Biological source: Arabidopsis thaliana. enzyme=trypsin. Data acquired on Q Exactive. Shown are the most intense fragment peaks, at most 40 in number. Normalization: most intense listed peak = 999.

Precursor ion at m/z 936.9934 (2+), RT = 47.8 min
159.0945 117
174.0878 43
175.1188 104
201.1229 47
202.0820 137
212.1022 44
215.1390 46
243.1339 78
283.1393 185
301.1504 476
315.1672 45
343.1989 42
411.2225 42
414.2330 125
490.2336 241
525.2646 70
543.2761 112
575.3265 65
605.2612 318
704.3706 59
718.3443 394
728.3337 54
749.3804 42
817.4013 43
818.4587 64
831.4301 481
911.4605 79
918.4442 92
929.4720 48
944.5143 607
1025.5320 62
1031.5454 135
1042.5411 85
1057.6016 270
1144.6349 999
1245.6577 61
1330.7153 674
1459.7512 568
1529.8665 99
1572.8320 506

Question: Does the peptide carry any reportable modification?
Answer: None to report.

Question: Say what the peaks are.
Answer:
m/z 175.1188: y1+ +R
m/z 490.2336: y4+ +NSN
m/z 605.2612: y5+ +D
m/z 718.3443: y6+ +I
m/z 831.4301: y7+ +L
m/z 944.5143: y8+ +L
m/z 1057.6016: y9+ +I
m/z 1144.6349: y10+ +S
m/z 1330.7153: y11+ +W
m/z 1459.7512: y12+ +E
m/z 1572.8320: y13+ +L
m/z 202.0820: b2+ +NS
m/z 301.1504: b3+ +V
m/z 414.2330: b4+ +L
m/z 543.2761: b5+ +E
m/z 929.4720: b8+ +WSI
m/z 283.1393: b3-H2O+
m/z 525.2646: b5-H2O+
m/z 911.4605: b8-H2O+
m/z 1025.5320: b9-NH3+
m/z 174.0878: a2+
m/z 201.1229: internal-SI
m/z 215.1390: internal-LE-CO
m/z 243.1339: internal-LE
m/z 159.0945: imm. W

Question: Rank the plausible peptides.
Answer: NSVLEWSILLIDNSNR (very strong)

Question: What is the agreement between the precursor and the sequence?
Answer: From the calculated m/z, 936.9943, an error of -1.0 ppm follows.

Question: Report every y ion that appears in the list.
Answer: y1, y4, y5, y6, y7, y8, y9, y10, y11, y12 and y13.

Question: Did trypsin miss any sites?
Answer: Missed cleavages: none.